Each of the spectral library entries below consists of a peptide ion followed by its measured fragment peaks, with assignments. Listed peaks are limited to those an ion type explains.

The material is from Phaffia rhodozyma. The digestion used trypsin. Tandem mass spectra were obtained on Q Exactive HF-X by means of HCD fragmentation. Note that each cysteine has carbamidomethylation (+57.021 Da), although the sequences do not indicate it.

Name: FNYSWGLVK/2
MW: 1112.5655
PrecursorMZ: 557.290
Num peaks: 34
120.081 999 Imm-F
129.102 130 y1-H2O
130.086 62 y1-NH3
136.076 131 Imm-Y
143.118 11 internal GL-CO
147.113 115 y1
159.092 58 Imm-W
171.113 17 internal GL
223.108 13 internal YS-CO
228.171 12 y2-H2O
234.123 60 a2
244.108 39 b2-H2O
245.092 153 b2-NH3
246.181 110 y2
250.118 33 internal NY-CO
251.103 13 internal YS
262.118 305 b2
274.119 16 internal SW
278.113 16 internal NY
331.139 67 internal SWG
357.192 58 internal WGL
359.265 41 y3
408.156 16 b3-NH3
416.286 150 y4
425.180 20 b3
444.224 52 internal SWGL
456.259 22 internal WGLV
494.203 25 b4-H2O
495.188 16 b4-NH3
602.366 197 y5
689.398 228 y6
852.461 278 y7
949.478 58 y8-NH3
966.503 107 y8
Probability correct: 99%

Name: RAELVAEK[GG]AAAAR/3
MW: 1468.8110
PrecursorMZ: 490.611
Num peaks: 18
158.092 87 y1-NH3
175.119 770 y1
246.155 95 y2
317.192 228 y3
351.205 112 y6²⁺
357.186 126 b3
388.230 614 y4
406.722 91 y7-H2O²⁺
451.244 88 y8²⁺
459.267 999 y5
470.272 321 b4
541.344 127 a5
569.340 481 b5
640.377 310 b6
701.404 179 y6
741.422 102 a7
769.418 341 b7
830.446 84 y7
Probability correct: 99%